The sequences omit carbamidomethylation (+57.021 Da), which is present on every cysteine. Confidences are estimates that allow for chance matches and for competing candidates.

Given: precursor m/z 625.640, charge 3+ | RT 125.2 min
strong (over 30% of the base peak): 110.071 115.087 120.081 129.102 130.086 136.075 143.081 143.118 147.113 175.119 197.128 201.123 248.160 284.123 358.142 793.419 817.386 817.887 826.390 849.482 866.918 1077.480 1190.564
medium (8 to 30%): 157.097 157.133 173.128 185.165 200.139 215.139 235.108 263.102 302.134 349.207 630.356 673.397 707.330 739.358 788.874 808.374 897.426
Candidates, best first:
* AAVGADSIISAASFQDTTK + a sodium ion in place of a proton (+21.982 Da) (site open), probability 90%
Precursor neutral mass: 1873.898 Da
Matched peaks: 115.087 (a2+), 120.081 (immonium F), 129.102 (y1-H2O+), 130.086 (y1-NH3+), 143.081 (b2+), 147.113 (y1+), 248.160 (y2+), 349.207 (y3+), 707.330 (b8+), 739.358 (y6+), 788.874 (y15++), 808.374 (y7-H2O+), 817.386 (y16++), 817.887 (y16++ iso1), 826.390 (y7+), 866.918 (y17++), 897.426 (y8+)

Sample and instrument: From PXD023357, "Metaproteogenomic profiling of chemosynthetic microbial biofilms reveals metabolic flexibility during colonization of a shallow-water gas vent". The sample: organism: microbial mat metagenome (Epsilon- and Gammaproteobacteria); material: filamentous microbial biofilm; setting: shallow-water marine gas vent, about 3 m depth; extract: total protein, Laemmli buffer and urea, in-gel trypsin digest; method: label-free nanoLC-MS/MS, C18, Q Exactive HF, data-dependent acquisition. The digestion used trypsin.